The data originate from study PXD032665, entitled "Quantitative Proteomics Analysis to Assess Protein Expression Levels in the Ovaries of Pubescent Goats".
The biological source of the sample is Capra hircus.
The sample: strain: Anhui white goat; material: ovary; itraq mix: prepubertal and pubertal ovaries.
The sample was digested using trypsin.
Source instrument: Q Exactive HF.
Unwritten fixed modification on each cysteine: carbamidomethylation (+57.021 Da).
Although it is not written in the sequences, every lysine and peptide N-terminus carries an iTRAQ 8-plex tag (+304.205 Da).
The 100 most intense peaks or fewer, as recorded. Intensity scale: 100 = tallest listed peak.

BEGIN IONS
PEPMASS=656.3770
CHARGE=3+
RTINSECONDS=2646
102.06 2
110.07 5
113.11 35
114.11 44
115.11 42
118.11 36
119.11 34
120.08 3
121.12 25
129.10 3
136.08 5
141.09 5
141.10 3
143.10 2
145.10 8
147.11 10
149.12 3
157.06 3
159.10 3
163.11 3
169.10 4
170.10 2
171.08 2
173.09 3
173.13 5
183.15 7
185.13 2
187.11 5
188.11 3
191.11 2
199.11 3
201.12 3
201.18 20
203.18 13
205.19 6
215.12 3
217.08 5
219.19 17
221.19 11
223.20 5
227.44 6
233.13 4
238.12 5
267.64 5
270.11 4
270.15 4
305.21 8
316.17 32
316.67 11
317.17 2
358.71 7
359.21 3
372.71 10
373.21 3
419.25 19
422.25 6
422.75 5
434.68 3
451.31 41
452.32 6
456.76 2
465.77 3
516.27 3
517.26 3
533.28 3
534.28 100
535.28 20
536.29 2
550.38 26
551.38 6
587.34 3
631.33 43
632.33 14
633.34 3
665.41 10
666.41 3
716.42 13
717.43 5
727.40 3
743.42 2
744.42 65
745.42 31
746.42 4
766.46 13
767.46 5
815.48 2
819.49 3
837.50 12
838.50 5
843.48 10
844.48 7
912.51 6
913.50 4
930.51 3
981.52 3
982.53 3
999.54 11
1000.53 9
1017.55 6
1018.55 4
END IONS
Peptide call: NDPIVSSLATDVK [confident]
Modified residues: only the fixed ones
Calculated mass: 1966.1196 Da
Precursor error: -5.3 ppm
Share of listed intensity explained: 70%
Neutral mass: 1966.109 Da
Assigned peaks: y1 (451.31); y2 (550.38); y3 (665.41); y4 (766.46); y5 (837.50); b1 (419.25); b2 (534.28); b3 (631.33); b4 (744.42); b5 (843.48); b6 (930.51); b7 (1017.55); y5-H2O (819.49); b2-H2O (516.27); b2-NH3 (517.26); b6-H2O (912.51); b7-H2O (999.54); a4 (716.42); a5 (815.48); int(VS-H2O) (169.10); int(AT) (173.09); int(SL-CO) (173.13); int(LA) (185.13); int(VS) (187.11); int(SL) (201.12); int(TD) (217.08); cleaved tag (305.21); reporter ion (113.11); reporter ion (114.11); reporter ion (115.11); reporter ion (118.11); reporter ion (119.11); reporter ion (121.12); y1 13C (452.32); b2 13C (535.28); b2 13C2 (536.29); y2 13C (551.38); b3 13C (632.33); b3 13C2 (633.34); y3 13C (666.41); a4 13C (717.43); b4 13C (745.42); b4 13C2 (746.42); b5 13C (844.48); b7 13C (1018.55)